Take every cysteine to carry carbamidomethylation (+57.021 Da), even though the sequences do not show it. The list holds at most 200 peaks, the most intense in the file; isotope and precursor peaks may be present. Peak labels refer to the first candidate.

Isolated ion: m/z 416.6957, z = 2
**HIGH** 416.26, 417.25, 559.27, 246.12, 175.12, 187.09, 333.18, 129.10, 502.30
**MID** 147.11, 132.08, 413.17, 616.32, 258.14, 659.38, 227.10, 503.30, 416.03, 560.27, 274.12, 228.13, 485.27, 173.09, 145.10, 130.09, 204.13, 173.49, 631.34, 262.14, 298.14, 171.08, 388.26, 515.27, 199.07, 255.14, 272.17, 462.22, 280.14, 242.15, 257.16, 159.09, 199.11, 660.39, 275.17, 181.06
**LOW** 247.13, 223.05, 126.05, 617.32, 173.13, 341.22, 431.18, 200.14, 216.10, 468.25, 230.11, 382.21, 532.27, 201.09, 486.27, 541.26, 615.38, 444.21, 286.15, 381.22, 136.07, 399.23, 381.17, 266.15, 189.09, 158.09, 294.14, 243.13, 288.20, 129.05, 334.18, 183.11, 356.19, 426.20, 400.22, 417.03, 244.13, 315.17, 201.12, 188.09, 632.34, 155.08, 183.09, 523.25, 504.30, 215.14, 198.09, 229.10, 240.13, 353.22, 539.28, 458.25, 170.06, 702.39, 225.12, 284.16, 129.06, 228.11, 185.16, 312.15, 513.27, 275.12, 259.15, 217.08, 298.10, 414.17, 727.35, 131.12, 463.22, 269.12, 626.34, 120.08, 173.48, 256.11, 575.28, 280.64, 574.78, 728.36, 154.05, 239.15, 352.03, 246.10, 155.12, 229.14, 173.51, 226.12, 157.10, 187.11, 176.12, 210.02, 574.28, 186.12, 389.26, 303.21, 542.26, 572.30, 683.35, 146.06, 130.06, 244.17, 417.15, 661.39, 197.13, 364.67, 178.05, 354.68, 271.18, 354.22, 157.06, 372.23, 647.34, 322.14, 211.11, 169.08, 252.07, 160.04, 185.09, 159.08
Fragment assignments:
147.11  y1
262.14  y2
333.18  y3
462.22  y4
559.27  y5
280.14  y5(2+)
274.12  b2
129.10  y1-H2O
130.09  y1-NH3
244.13  y2-H2O
315.17  y3-H2O
444.21  y4-H2O
541.26  y5-H2O
727.35  y6-H2O
364.67  y6-NH3(2+)
256.11  b2-H2O
246.12  a2
298.14  int. PEA
413.17  int. PEAD
159.09  W immonium
247.13  a2 13C
275.12  b2 13C
280.64  y5(2+) 13C
334.18  y3 13C
414.17  int. PEAD 13C
463.22  y4 13C
560.27  y5 13C
728.36  y6-H2O 13C
Top candidate: SWPEADK
Match confidence: very strong
Lower-ranked matches: -
PTMs: none; Chemical formula: C37H53N9O13; Calculated mass: 831.3763 Da; Precursor mass error: +0.7 ppm; Backbone bonds with an ion: 5 of 6; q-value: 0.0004; Order not fixed by the main ion series: S1-W2

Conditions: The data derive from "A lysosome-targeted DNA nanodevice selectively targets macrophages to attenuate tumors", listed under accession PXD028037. Species of origin: Mus musculus. The protease used was trypsin. MS2 spectra: HCD, acquired on Orbitrap Fusion Lumos.